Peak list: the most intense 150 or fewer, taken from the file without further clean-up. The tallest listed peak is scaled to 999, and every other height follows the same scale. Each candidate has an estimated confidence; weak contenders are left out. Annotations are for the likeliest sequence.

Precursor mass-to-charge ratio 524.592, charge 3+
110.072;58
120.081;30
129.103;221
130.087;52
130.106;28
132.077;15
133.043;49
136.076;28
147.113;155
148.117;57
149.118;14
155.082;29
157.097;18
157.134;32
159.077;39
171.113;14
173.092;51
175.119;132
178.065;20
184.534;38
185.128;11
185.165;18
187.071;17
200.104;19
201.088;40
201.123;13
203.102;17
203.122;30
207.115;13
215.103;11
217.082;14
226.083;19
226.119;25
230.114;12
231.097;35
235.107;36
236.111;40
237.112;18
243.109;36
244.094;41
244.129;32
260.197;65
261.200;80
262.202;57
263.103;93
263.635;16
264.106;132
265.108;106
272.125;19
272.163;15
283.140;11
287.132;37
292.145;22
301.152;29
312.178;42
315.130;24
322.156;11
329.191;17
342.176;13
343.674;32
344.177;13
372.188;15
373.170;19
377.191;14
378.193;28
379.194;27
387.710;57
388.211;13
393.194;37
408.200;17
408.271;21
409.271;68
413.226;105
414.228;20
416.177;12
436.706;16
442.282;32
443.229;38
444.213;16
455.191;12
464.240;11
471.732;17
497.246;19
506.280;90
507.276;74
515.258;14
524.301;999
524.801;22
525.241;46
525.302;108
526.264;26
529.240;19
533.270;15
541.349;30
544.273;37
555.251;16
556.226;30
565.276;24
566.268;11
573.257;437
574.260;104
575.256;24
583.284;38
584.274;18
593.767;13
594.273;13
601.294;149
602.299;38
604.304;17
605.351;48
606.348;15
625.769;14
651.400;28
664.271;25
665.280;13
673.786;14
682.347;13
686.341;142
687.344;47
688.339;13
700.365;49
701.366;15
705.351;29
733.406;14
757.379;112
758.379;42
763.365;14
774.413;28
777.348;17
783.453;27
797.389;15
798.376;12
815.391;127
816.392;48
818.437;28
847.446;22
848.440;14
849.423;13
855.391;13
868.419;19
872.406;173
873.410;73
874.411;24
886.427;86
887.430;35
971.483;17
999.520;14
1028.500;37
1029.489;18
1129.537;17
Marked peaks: Imm-H 110.072, int(GV-CO) 129.103, int(GV-CO) isotope 130.106, Imm-C(cam) 133.043, int(AT-H2O) 155.082, int(GV) 157.097, int(AI-CO) 157.134, int(TG) 159.077, int(AT) 173.092, y1 175.119, int(AI) 185.128, int(DA) 187.071, int(GAA) 200.104, y3²⁺ 207.115, int(VD) 215.103, b2-H2O 226.119, int(ATG) 230.114, int(DGA) 244.094, b2 244.129, b6-H2O²⁺ 263.635, int(GVD) 272.125, b3-H2O 283.140, y4²⁺ 287.132, b7-H2O²⁺ 292.145, b3 301.152, y2 312.178, int(DGAA) 315.130, b8-NH3²⁺ 342.176, y5²⁺ 343.674, y5²⁺ isotope 344.177, b4 372.188, int(TGVD) 373.170, b9²⁺ 408.200, y3 413.226, y3 isotope 414.228, y7²⁺ 436.706, b5 443.229, b6-H2O 526.264, b6 544.273, y4-H2O 555.251, y4-NH3 556.226, y10²⁺ 565.276, y4 573.257, y4 isotope 574.260, b7-H2O 583.284, b7-NH3 584.274, b7 601.294, b7 isotope 602.299, b8-H2O 682.347, y5 686.341, y5 isotope 687.344, b8 700.365, b8 isotope 701.366, y6 757.379, y6 isotope 758.379, b9 815.391, b9 isotope 816.392, b10-H2O 868.419, y7 872.406, y7 isotope 873.410, y7 2nd isotope 874.411, b10 886.427, b10 isotope 887.430, y8 971.483, b11 999.520, y9 1028.500, y10 1129.537
Peptide call: KDGAATGVDAIC[+57.0215]THR
Conf.: 0.99
Formula: C63H106N22O23S | Calculated mass: 1570.7522 Da | Protein match: Mucin-16 (MUC16, Q8WXI7) | Species: Homo sapiens | Observed mass: 1570.754 Da | Residues the ladder does not order: K1-D2

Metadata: Taxonomy: Homo sapiens. Experimental condition: material: high-grade serous ovarian tumour tissue; clinical group: high-grade serous ovarian cancer. Peptide fragmentation: HCD.